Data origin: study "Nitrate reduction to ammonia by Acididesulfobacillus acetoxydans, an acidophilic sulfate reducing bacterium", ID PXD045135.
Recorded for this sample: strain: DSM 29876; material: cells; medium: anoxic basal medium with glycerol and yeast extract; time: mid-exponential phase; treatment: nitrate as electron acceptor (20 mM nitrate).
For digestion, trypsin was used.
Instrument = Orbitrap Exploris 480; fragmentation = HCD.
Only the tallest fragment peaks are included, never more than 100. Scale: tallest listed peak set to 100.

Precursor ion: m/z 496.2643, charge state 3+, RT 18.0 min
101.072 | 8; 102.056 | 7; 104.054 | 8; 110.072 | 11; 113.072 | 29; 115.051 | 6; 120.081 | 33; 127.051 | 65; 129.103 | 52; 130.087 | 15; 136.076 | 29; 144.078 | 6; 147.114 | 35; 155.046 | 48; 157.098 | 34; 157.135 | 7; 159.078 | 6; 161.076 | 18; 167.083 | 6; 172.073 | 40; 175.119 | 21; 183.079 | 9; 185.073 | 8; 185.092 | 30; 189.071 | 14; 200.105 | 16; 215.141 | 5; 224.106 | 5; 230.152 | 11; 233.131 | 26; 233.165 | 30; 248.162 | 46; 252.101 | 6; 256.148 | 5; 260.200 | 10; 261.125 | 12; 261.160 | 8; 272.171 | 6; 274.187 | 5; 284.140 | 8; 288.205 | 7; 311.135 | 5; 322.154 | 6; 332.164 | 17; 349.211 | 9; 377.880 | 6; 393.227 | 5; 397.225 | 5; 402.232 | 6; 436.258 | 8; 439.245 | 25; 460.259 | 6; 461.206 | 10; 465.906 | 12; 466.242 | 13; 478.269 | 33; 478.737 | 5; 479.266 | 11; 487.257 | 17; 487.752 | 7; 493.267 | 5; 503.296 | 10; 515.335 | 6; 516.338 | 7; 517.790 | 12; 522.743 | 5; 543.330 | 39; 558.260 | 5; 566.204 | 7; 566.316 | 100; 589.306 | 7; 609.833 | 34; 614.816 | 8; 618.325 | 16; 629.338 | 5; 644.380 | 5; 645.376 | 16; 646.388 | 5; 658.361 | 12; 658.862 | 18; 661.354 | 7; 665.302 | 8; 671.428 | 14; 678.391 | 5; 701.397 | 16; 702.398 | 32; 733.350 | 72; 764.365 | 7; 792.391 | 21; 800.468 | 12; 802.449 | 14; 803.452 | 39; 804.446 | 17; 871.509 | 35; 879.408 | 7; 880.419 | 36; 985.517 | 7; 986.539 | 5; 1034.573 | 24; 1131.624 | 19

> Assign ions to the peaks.
147.114 y1 +K, 260.200 y2 +L, 543.330 y4 +PW, 272.171 y4++, 671.428 y5 +K, 800.468 y6 +E, 871.509 y7 +A, 436.258 y7++, 1034.573 y8 +Y, 517.790 y8++, 1131.624 y9 +P, 566.316 y9++, 609.833 y10++ +S, 658.361 y11++ +P, 439.245 y11+++, 172.073 b2 +GN, 129.103 y1-H2O, 130.087 y1-NH3, 155.046 b2-NH3, 252.101 b3-NH3, 144.078 a2, 332.164 PYA internal, 397.225 PWL internal, 461.206 PYAE internal, 102.056 imm. E, 136.076 imm. Y, 658.862 y11++ iso1

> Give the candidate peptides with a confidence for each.
#1 GNPSPYAEKPWLK - very strong
Probable co-eluting peptide: GMTGENLLR [z=2] - 175.119 y1, 189.071 b2, 288.205 y2, 515.335 y4, 644.380 y5, 701.397 y6, 802.449 y7